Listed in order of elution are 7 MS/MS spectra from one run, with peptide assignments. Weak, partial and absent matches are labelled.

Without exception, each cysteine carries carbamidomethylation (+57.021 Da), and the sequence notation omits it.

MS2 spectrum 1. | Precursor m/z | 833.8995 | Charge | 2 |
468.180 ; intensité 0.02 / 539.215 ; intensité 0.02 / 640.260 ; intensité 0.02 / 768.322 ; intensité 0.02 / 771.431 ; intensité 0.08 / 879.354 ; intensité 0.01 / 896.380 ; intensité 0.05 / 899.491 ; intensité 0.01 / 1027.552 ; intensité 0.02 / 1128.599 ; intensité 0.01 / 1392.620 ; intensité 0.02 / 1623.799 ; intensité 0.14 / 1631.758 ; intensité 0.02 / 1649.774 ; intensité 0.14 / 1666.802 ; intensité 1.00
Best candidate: [Carbamyl]-HASEATGAQPGATGLAGK, very low, 30% / none of these, moderate, 70%
Neutral mass: 1665.784 Da
Interpreted peaks: 771.43 = y9 | 899.49 = y10 | 1027.55 = y12 | 1128.60 = y13 | 468.18 = b4 | 539.22 = b5 | 640.26 = b6 | 768.32 = b8 | 896.38 = b9 | 1392.62 = b15 | 879.35 = b9-NH3 | 1666.80 = prec

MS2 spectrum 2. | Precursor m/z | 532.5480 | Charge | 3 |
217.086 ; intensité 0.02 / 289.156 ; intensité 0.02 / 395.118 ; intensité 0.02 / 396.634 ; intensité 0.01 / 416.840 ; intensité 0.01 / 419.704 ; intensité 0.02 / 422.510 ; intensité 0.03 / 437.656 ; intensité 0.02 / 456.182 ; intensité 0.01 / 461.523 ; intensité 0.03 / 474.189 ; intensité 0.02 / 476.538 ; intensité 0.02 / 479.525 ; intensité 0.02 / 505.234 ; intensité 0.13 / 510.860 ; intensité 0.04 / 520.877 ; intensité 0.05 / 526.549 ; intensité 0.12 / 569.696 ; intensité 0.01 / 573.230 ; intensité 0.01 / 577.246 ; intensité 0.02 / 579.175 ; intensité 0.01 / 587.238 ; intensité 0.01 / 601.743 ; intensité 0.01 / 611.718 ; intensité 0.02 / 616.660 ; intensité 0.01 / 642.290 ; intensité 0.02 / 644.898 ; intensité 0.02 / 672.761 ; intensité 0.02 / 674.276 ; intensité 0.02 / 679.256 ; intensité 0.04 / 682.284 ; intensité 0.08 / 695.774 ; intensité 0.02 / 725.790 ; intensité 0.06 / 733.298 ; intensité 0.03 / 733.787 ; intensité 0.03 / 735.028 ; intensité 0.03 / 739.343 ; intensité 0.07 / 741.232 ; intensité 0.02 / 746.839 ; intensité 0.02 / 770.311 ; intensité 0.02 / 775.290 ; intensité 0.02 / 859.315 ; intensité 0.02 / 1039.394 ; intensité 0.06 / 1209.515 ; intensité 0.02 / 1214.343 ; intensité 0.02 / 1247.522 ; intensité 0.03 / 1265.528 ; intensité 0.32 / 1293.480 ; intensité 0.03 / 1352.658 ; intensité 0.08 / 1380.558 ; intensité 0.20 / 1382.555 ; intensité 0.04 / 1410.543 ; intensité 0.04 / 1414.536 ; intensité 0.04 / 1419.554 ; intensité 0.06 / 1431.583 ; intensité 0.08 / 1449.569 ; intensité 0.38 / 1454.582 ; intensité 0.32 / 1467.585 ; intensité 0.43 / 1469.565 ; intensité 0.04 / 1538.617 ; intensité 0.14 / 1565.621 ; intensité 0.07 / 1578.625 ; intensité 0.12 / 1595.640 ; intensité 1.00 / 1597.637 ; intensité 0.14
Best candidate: GASDGGLFVPHSENR, carrying an iron(III) ion in place of three protons (+52.911 Da) at an undetermined site, high, 90%
Source protein: Large ribosomal subunit protein uL18 C-terminal eukaryotes domain-containing protein (PDIGIT_LOCUS5438, A0A9W4UAL3) | Protein positions: 168-182 | Neutral mass: 1594.622 Da
Interpreted peaks: 505.23 = y4 | 642.29 = y5 | 739.34 = y6 | 419.70 = y7++ | 1380.56 = y12 | 1467.59 = y13 | 1538.62 = y14 | 1449.57 = y13-H2O | 725.79 = y13-NH3++ | 526.55 = prec-H2O+++ | 1595.64 = prec

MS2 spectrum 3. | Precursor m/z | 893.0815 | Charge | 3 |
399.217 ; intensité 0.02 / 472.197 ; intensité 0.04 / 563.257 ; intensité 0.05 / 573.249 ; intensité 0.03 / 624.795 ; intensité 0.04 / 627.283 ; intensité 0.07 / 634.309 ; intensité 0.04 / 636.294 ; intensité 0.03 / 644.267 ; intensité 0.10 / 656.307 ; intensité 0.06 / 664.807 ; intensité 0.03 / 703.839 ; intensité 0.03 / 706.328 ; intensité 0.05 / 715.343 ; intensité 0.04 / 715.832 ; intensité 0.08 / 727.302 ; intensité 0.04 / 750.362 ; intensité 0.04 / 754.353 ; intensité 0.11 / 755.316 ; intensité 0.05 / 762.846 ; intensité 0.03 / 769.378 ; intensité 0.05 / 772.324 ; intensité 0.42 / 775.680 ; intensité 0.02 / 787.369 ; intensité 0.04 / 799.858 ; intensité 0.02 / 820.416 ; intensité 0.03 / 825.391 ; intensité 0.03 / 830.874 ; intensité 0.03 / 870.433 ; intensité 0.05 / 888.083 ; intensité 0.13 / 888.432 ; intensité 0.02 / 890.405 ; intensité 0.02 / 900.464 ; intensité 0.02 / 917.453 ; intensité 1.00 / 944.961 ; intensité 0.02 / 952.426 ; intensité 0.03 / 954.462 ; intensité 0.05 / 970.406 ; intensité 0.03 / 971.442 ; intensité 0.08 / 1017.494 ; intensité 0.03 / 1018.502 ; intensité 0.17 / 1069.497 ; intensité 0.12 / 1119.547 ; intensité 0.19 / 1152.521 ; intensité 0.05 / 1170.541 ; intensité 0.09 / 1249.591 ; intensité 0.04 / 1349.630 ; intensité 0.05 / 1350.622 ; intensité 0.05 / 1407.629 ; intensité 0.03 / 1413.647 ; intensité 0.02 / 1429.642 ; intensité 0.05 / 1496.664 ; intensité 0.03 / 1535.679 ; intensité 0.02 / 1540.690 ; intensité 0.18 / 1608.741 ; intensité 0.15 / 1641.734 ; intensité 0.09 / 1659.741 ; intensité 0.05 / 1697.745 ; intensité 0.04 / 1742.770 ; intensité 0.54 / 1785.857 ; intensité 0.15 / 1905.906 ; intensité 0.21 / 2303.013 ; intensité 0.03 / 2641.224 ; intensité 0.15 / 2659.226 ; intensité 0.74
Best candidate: PMTNAEQPTVTTGTETTPADTTSTPK, high, 90%
Modified residues: none | Calculated mass: 2676.2436 Da | Mass error: -7.8 ppm | Source protein: AMP-activated protein kinase glycogen-binding domain-containing protein (PDIGIT_LOCUS15635, A0A9W4USU9) | Protein positions: 782-807 | Neutral mass: 2676.223 Da
Interpreted peaks: 820.42 = y8 | 917.45 = y9 | 1018.50 = y10 | 1119.55 = y11 | 624.80 = y12++ | 1349.63 = y13 | 703.84 = y14++ | 754.35 = y15++ | 1608.74 = y16 | 1905.91 = y19 | 1017.49 = y20++ | 644.27 = b6 | 772.32 = b7 | 970.41 = b9 | 1069.50 = b10 | 1170.54 = b11 | 1429.64 = b14 | 1659.74 = b16 | 944.96 = y19-NH3++ | 952.43 = b9-H2O | 1152.52 = b11-H2O | 1540.69 = b15-H2O | 1641.73 = b16-H2O | 1742.77 = b17-H2O | 573.25 = int(PADTTS) | 1350.62 = y13 isotope

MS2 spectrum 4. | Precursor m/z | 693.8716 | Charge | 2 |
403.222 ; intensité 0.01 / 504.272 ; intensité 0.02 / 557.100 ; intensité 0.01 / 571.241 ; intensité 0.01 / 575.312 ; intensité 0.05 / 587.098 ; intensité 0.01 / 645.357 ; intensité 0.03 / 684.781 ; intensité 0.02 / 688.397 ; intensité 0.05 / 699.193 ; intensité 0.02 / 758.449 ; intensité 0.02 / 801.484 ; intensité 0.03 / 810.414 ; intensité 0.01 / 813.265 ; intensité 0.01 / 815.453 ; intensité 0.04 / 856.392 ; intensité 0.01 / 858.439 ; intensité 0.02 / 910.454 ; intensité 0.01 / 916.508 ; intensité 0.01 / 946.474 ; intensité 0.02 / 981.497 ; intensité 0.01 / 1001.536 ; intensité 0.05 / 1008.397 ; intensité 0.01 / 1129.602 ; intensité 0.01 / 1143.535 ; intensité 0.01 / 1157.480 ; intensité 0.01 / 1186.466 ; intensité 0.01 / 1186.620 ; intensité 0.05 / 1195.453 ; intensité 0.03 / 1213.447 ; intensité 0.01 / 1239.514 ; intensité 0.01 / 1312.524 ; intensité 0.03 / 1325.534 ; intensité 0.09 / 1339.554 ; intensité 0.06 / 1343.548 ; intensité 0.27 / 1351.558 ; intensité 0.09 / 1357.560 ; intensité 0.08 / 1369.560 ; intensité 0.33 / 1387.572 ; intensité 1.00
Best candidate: TVGGAWGLAEGLQK, high, 90%
Modified residues: none | Calculated mass: 1385.7303 Da | Mass error: -1.2 ppm | Source protein: Mitochondrial import inner membrane translocase subunit TIM23 (PDIGIT_LOCUS10276, A0A9W4ULF1) | Protein positions: 105-118 | Neutral mass: 1385.729 Da
Interpreted peaks: 645.36 = y6 | 758.45 = y7 | 815.45 = y8 | 1001.54 = y9 | 1129.60 = y11 | 1186.62 = y12 | 981.50 = b11-H2O

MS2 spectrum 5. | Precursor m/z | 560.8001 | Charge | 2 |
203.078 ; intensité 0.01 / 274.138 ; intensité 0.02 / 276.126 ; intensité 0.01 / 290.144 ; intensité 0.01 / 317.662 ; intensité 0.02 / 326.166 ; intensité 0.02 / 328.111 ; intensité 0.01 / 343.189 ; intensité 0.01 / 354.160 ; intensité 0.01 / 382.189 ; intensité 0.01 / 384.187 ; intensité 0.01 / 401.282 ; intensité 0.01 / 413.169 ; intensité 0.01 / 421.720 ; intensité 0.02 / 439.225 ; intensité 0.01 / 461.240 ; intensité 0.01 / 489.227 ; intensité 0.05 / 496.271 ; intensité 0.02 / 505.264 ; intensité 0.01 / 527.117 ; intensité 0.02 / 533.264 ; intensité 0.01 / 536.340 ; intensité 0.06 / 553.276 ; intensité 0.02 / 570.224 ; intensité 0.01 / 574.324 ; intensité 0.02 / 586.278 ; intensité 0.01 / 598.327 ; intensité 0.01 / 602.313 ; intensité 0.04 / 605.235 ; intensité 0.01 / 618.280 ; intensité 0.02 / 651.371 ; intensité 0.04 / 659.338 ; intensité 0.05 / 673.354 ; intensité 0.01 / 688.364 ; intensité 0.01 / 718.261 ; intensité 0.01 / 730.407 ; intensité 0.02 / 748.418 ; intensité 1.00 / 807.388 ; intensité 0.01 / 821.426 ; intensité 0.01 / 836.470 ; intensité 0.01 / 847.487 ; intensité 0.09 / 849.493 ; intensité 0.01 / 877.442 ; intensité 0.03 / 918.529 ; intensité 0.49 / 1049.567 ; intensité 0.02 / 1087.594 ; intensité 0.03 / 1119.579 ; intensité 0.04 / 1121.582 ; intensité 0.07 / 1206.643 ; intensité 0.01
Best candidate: AMAVPDLYIK, very high, 99%
Modified residues: none | Calculated mass: 1119.5998 Da | Mass error: -12.6 ppm | Source protein: 1,4-alpha-glucan-branching enzyme (PDIGIT_LOCUS4141, A0A9W4U7Z1) | Protein positions: 434-443 | Neutral mass: 1119.586 Da
Interpreted peaks: 536.34 = y4 | 651.37 = y5 | 748.42 = y6 | 847.49 = y7 | 918.53 = y8 | 1049.57 = y9 | 730.41 = y6-H2O | 505.26 = int(DLYI) | 602.31 = int(PDLYI)

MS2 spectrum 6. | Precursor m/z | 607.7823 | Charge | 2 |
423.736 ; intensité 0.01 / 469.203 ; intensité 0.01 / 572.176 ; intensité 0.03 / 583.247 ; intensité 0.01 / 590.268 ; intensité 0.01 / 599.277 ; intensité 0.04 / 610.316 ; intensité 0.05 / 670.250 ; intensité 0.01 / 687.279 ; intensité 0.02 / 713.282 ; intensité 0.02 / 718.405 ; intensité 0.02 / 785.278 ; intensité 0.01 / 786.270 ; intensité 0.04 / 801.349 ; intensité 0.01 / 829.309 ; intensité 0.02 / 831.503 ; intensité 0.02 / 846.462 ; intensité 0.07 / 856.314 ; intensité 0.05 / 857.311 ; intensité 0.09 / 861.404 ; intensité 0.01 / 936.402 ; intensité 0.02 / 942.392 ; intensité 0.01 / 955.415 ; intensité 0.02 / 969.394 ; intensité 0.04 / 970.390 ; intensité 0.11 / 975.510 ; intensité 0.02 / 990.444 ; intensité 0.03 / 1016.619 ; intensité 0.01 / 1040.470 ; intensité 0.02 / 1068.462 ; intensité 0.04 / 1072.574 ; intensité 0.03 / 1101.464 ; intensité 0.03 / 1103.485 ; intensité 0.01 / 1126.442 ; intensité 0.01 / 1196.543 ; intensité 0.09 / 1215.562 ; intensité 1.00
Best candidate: LFEQVDALVK with an iron(III) ion in place of three protons (+52.911 Da); the site is not settled, low, 40% / none of these, low, 60%
Neutral mass: 1213.550 Da
Interpreted peaks: 1101.46 = y9 | 670.25 = b5 | 785.28 = b6 | 856.31 = b7 | 969.39 = b8 | 1068.46 = b9 | 936.40 = y8-H2O | 469.20 = y8-NH3++ | 1040.47 = a9 | 599.28 = prec-NH3++

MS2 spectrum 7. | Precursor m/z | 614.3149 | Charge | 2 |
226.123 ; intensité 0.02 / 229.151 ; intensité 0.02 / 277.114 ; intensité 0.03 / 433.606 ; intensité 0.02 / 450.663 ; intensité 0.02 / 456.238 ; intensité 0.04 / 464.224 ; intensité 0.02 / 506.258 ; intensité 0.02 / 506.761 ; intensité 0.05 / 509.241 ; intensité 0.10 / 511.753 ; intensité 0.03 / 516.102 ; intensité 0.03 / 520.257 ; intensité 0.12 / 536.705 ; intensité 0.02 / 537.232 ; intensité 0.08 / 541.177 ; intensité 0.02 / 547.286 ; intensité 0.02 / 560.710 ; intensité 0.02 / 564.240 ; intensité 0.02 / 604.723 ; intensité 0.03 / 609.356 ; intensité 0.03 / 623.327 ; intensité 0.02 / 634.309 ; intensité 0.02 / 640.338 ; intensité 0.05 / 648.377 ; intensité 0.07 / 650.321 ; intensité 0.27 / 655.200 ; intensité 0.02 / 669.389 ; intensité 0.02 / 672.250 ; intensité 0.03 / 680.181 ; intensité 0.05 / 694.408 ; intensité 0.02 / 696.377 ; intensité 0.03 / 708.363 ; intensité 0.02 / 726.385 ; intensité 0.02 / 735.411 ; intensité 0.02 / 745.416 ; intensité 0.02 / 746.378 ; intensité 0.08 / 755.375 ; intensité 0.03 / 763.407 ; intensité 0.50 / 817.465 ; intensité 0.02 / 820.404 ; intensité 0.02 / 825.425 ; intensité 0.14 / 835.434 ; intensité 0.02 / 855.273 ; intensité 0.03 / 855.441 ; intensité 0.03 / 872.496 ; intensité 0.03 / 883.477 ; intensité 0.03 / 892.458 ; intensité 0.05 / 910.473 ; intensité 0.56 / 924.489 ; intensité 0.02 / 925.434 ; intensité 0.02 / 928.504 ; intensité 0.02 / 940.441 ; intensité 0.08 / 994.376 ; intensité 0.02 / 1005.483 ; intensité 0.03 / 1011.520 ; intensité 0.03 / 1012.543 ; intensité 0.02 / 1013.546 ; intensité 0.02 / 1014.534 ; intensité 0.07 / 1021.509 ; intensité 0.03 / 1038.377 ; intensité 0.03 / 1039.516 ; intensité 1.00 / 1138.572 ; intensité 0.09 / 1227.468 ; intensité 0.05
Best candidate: DVANHLLFEVA, very high, 99%
Modified residues: none | Calculated mass: 1226.6295 Da | Mass error: -11.6 ppm | Source protein: Glycogen [starch] synthase (PDIGIT_LOCUS2589, A0A9W4U5D1) | Protein positions: 7-17 | Neutral mass: 1226.615 Da
Interpreted peaks: 1013.55 = y9 | 537.23 = b5 | 650.32 = b6 | 763.41 = b7 | 910.47 = b8 | 1039.52 = b9 | 520.26 = b9++ | 1138.57 = b10 | 924.49 = y8-H2O | 746.38 = b7-NH3 | 892.46 = b8-H2O | 1021.51 = b9-H2O | 511.75 = b9-NH3++ | 509.24 = a5 | 735.41 = a7 | 1011.52 = a9 | 277.11 = int(FE)

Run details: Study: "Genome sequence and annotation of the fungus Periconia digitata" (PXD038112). Organism(s): Periconia digitata. Cleaved with trypsin. Data acquired on timsTOF Pro.